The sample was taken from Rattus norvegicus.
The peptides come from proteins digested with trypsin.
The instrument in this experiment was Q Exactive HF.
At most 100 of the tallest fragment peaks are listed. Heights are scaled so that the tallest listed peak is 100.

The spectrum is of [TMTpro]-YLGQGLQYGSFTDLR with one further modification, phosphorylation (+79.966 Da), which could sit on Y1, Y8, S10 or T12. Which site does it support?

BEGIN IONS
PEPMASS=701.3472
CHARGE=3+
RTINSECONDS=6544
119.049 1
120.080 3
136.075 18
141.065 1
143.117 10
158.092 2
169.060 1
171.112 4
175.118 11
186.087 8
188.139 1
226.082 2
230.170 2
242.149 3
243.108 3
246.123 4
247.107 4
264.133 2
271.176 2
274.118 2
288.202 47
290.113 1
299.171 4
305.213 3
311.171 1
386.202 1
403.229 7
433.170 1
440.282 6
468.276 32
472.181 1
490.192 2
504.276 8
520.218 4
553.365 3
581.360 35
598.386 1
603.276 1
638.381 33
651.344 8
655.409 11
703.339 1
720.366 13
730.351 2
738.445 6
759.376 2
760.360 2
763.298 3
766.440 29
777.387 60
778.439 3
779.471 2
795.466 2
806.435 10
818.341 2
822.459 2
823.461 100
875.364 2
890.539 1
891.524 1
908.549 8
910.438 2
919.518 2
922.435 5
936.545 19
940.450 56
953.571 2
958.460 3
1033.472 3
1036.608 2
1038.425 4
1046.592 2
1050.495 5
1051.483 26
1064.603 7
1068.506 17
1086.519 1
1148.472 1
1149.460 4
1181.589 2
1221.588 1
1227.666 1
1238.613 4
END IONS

Localized to S10: [TMTpro]-YLGQGLQYGS[Phospho]FTDLR. The ions y6 at 818.341, y7 at 875.364 and b8 at 1227.666 fit S10 and not Y8. y4 at 504.276 and y5 at 651.344 will fit S10 but will not fit T12. S10 accounts for b2 at 581.360, b3 at 638.381 and b5 at 823.461, which Y1 cannot do.

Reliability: near certain, 99%
Fragment matches: [(120.080, "imm. F"), (136.075, "imm. Y"), (143.117, "internal-LG-28"), (158.092, "y1-17"), (171.112, "internal-LG"), (175.118, "y1"), (186.087, "internal-GQ"), (242.149, "internal-LQ"), (243.108, "internal-GQG"), (271.176, "y2-17"), (288.202, "y2"), (299.171, "internal-LGQ"), (305.213, "cleaved tag"), (386.202, "y3-17"), (403.229, "y3"), (440.282, "a1"), (468.276, "b1"), (504.276, "y4"), (553.365, "a2"), (581.360, "b2"), (638.381, "b3"), (651.344, "y5"), (720.366, "y6-98"), (738.445, "a4"), (766.440, "b4"), (777.387, "y7-98"), (795.466, "a5"), (806.435, "b5-17"), (818.341, "y6"), (823.461, "b5"), (875.364, "y7"), (908.549, "a6"), (919.518, "b6-17"), (936.545, "b6"), (940.450, "y8-98"), (1036.608, "a7"), (1038.425, "y8"), (1046.592, "b7-18"), (1064.603, "b7"), (1068.506, "y9-98"), (1148.472, "y9-18"), (1149.460, "y9-17"), (1181.589, "y10-98"), (1227.666, "b8"), (1238.613, "y11-98")]